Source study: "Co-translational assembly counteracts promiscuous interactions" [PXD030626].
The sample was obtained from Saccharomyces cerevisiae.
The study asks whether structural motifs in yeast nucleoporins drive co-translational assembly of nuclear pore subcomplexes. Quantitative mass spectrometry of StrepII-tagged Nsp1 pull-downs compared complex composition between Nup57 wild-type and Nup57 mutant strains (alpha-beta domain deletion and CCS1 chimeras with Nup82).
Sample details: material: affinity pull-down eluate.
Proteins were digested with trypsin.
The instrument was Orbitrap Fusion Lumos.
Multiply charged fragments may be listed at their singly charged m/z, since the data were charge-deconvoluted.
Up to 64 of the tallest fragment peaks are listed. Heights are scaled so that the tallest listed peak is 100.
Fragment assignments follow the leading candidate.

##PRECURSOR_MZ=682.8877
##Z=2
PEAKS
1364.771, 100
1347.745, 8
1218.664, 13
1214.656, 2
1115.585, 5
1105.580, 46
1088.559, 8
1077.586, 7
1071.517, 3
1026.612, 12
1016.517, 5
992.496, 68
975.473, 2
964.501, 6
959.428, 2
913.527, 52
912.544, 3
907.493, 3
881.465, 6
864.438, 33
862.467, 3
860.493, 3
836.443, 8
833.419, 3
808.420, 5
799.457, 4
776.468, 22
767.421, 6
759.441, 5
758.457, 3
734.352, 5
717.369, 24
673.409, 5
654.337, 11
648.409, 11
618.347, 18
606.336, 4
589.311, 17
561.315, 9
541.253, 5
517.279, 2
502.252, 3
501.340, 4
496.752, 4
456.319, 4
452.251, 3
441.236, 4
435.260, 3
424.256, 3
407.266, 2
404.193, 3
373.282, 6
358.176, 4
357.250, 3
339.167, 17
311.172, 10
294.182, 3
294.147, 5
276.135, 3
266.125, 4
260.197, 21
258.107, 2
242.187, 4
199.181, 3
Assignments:
mz,ion
242.187,y2-H2O
260.197,y2
266.125,int(HQ)
276.135,int(QF)
311.172,a3
339.167,b3
373.282,y3
404.193,int(QFQ)
424.256,a4
452.251,b4
496.752,b8^2
501.340,y4
517.279,int(QFQI)
541.253,int(HQFQ)
561.315,a5
589.311,b5
648.409,y5
717.369,b6
759.441,y6-NH3
776.468,y6
836.443,a7
864.438,b7
913.527,y7
964.501,a8
975.473,b8-NH3
992.496,b8
1026.612,y8
1077.586,a9
1088.559,b9-NH3
1105.580,b9
1218.664,b10
1364.771,precursor
Ranked matches: {"(-18.01)-ENLLHQFQILK": "leaning, 70%", "something unlisted": "doubtful, 30%"}